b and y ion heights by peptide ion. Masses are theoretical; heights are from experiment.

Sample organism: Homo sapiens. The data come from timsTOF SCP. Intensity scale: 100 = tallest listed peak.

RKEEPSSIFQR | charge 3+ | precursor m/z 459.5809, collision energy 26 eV
272.148 = 58 b4^2
303.178 = 49 y2
320.674 = 66 b5^2
364.190 = 43 b6^2
407.706 = 100 b7^2
414.246 = 39 b3
450.246 = 86 y3
543.289 = 38 b4
563.330 = 49 y4
640.341 = 25 b5
650.362 = 61 y5
727.373 = 33 b6
737.394 = 44 y6
814.405 = 18 b7
834.447 = 38 y7
927.489 = 38 b8

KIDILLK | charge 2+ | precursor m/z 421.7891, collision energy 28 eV
242.186 = 76 b2
260.197 = 59 y2
357.213 = 100 b3
373.281 = 57 y3
470.297 = 33 b4
486.365 = 38 y4
583.381 = 47 b5
601.392 = 62 y5
696.465 = 21 b6
714.476 = 98 y6

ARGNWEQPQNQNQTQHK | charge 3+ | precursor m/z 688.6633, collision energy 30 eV
399.210 = 70 b4
513.278 = 72 y4
591.276 = 47 b10^2
611.800 = 100 y10^2
714.332 = 54 b6
842.390 = 87 b7
1125.540 = 60 y9

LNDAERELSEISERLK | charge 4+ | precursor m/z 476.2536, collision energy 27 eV
373.232 = 98 y6^2
416.298 = 82 y3
437.753 = 81 y7^2
545.341 = 34 y4
632.373 = 50 y5
680.383 = 66 y11^2
744.904 = 61 y12^2
745.457 = 65 y6
780.423 = 100 y13^2
828.385 = 42 b7
874.499 = 16 y7
961.531 = 53 y8